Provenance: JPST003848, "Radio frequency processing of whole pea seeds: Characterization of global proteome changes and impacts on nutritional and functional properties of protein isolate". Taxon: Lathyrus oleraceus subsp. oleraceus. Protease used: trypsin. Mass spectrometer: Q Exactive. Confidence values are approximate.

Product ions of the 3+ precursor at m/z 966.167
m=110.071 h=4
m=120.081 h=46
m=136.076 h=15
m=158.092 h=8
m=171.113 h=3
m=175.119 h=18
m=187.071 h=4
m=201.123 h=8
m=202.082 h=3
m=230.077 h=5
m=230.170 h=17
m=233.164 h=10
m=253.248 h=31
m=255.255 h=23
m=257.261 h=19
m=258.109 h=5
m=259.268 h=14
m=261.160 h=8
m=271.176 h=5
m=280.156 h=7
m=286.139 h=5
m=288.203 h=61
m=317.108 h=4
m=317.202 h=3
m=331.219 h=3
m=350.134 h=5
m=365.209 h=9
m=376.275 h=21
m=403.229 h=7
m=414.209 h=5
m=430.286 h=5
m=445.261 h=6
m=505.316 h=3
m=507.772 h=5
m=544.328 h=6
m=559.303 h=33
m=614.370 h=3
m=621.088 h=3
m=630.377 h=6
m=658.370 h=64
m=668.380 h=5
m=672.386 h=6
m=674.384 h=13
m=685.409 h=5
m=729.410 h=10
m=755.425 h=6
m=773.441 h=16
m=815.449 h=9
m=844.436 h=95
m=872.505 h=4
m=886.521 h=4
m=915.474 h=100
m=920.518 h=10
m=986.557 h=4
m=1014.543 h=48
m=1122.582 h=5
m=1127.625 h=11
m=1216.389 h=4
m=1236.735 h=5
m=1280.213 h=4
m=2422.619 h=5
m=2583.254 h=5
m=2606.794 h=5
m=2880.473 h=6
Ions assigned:
| m/z | ion |
|---|---|
| 175.119 | y1 +R |
| 288.203 | y2 +L |
| 403.229 | y3 +D |
| 674.384 | y6 +TGL |
| 920.518 | y8 +FV |
| 1122.582 | y10 +SD |
| 331.219 | b1 +[TMT6plex]-T |
| 445.261 | b2 +N |
| 559.303 | b3 +N |
| 658.370 | b4 +V |
| 729.410 | b5 +A |
| 844.436 | b6 +D |
| 915.474 | b7 +A |
| 1014.543 | b8 +V |
| 1127.625 | b9 +L |
| 158.092 | y1-NH3 |
| 271.176 | y2-NH3 |
| 630.377 | a4 |
| 171.113 | internal VA |
| 187.071 | internal AD |
| 201.123 | internal VT |
| 202.082 | internal SN |
| 230.077 | internal ND |
| 233.164 | internal LF-CO |
| 258.109 | internal ADA |
| 261.160 | internal LF |
| 286.139 | internal VAD |
| 317.108 | internal SND |
| 350.134 | internal SDF |
| 120.081 | imm. F |
| 230.170 | cleaved tag |
Interpretation: [TMT6plex]-TNNVADAVLFLASNDSDFVTGLDLR
Confidence: very strong
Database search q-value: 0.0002
From protein: Short-chain alcohol dehydrogenase (KIW84_012211, A0A9D5BH02)
Residues: 232-256
Taxon: Pisum sativum
Precursor neutral mass: 2895.479 Da